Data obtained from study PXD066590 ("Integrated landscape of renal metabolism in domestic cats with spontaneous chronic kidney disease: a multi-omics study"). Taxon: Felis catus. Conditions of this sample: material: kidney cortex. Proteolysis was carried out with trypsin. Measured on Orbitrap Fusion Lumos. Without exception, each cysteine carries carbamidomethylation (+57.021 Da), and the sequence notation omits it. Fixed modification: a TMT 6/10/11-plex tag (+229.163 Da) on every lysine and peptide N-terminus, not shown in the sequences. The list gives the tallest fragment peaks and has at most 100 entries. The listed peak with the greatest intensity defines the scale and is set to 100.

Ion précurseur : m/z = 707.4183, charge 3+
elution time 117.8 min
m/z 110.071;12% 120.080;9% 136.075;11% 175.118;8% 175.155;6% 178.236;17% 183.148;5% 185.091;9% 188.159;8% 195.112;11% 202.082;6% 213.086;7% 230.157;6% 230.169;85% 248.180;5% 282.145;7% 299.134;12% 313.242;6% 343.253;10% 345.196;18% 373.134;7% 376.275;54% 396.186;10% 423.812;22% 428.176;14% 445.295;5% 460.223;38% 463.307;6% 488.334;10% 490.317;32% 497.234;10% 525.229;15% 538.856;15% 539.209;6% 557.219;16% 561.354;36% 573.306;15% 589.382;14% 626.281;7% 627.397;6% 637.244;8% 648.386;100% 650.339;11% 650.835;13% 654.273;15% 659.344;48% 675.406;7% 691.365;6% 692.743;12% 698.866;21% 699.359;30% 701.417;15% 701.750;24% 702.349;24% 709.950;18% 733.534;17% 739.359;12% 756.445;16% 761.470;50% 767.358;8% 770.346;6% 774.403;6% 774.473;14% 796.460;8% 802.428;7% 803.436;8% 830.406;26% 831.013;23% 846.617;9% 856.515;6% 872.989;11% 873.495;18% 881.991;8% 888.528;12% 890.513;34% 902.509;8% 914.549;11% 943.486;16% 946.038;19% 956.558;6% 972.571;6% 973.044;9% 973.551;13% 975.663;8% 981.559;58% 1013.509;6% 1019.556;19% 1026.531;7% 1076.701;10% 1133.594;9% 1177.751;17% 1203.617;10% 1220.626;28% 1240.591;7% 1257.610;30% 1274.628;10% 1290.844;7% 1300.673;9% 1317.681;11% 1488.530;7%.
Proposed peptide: DDLEQLTTEIKK (firm, 99%)
Formula: C85[13C]12H165N18[15N]3O30
Calculated mass: 2119.2345 Da
Error: -0.7 ppm
Explained intensity: 37%
Cleavages seen: 11 of 11
Ions assigned:
| m/z | ion |
|---|---|
| 376.275 | y_1 |
| 733.534 | y_2 |
| 846.617 | y_3 |
| 423.812 | y_3²⁺ |
| 975.663 | y_4 |
| 488.334 | y_4²⁺ |
| 1076.701 | y_5 |
| 538.856 | y_5²⁺ |
| 1177.751 | y_6 |
| 589.382 | y_6²⁺ |
| 1290.844 | y_7 |
| 709.950 | y_8²⁺ |
| 774.473 | y_9²⁺ |
| 831.013 | y_10²⁺ |
| 888.528 | y_11²⁺ |
| 345.196 | b_1 |
| 460.223 | b_2 |
| 573.306 | b_3 |
| 702.349 | b_4 |
| 830.406 | b_5 |
| 943.486 | b_6 |
| 1274.628 | b_9 |
| 872.989 | b_11²⁺ |
| 1026.531 | b_7-H2O |
| 1257.610 | b_9-NH3 |
| 701.417 | precursor-H2O³⁺ |
| 230.169 | whole tag |
| 701.750 | precursor-H2O³⁺ 13C |
| 873.495 | b_11²⁺ 13C |